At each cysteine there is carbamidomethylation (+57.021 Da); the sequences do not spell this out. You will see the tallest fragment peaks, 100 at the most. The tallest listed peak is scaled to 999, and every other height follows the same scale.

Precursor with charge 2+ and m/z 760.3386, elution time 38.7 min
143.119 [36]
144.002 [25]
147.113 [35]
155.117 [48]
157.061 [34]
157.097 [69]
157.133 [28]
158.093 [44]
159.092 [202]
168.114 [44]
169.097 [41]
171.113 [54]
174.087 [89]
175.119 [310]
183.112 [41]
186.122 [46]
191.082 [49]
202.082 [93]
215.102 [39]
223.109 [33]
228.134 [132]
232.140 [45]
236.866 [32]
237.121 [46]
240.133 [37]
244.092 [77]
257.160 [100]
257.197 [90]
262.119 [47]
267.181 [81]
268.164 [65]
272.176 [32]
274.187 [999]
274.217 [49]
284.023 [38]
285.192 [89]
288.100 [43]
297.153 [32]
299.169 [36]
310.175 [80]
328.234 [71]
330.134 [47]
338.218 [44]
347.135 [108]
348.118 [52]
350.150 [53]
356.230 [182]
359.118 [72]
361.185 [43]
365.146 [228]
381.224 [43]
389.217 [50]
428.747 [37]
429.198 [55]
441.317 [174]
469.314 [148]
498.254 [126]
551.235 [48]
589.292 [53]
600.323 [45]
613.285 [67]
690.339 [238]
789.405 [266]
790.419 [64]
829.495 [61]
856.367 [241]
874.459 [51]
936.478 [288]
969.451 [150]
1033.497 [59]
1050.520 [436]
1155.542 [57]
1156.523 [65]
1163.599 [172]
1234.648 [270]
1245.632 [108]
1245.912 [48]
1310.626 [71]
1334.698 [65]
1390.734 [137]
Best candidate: NSYWINEDSTYK
P(correct): 99%
Mods: none; Theoretical neutral mass: 1518.6627 Da; Precursor error: -0.0 ppm; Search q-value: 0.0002; Measured neutral mass: 1518.663 Da; Order not fixed by the main ion series: N1-S2, N6-E7, S9-T10
Peak assignments: y7 856.367, b3 365.146, W immonium 159.092, y8 969.451, y4 498.254, b3-H2O 347.135, b2 202.082, a2 174.087, y2 310.175, y5 613.285, y9 1155.542, b3-NH3 348.118, b4 551.235, y1 147.113

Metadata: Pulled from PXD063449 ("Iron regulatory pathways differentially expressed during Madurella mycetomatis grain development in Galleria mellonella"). The sample under study is from Madurella mycetomatis. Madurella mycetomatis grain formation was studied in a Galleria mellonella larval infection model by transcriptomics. Recorded for this sample: strain: MM55; material: mycelia; treatment: iron limitation; time: 7 days; medium: iron-deplete yeast nitrogen base with glucose and glutamine, pH 6.5; extract: SDS lysate, FASP tryptic digest. enzyme=trypsin. Fragmentation by HCD; spectra measured on Q Exactive.